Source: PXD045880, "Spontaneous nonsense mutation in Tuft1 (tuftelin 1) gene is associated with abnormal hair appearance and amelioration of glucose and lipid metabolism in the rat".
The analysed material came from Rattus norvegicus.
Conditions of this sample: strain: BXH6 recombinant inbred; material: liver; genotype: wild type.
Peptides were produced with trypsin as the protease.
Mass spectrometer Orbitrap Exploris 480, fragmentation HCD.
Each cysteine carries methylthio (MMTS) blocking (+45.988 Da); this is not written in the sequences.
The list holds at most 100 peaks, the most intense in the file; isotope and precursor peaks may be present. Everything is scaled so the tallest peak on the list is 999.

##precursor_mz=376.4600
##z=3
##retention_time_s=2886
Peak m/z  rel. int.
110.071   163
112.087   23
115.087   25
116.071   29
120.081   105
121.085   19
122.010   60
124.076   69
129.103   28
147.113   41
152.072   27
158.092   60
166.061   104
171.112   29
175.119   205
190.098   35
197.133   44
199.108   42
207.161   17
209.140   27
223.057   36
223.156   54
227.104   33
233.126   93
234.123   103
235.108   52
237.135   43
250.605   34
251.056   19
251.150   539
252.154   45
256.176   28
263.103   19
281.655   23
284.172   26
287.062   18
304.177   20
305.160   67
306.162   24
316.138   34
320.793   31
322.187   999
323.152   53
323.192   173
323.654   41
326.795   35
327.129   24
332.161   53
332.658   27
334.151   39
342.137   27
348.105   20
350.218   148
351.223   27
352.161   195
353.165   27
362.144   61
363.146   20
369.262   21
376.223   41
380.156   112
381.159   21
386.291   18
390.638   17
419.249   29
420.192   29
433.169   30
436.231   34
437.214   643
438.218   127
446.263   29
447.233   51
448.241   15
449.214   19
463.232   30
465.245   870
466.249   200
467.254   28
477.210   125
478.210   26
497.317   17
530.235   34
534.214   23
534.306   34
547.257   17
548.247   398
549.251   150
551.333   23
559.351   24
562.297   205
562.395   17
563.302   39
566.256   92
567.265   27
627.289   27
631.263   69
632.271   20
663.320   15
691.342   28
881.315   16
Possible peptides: {"CPTCPTCHK": 0.90}
Modified residues: only the fixed ones
Calculated monoisotopic mass: 1126.3560 Da
Mass error: +1.9 ppm
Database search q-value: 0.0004
Observed mass: 1126.358 Da
Annotation: 110.071 imm(H); 122.010 a1; 129.103 y1-H2O; 147.113 y1; 284.172 y2; 316.138 y5(2+); 326.795 y8(3+); 327.129 y8(3+) isotope; 348.105 b3; 390.638 y6(2+); 433.169 y3; 534.214 y4; 881.315 y7
Likely also present: LHVDPENFR (3+, m/z 376.19): 175.119 y1; 251.150 b2; 322.187 y2; 350.218 b3; 436.231 y3; 465.245 b4; 562.297 b5; 691.342 b6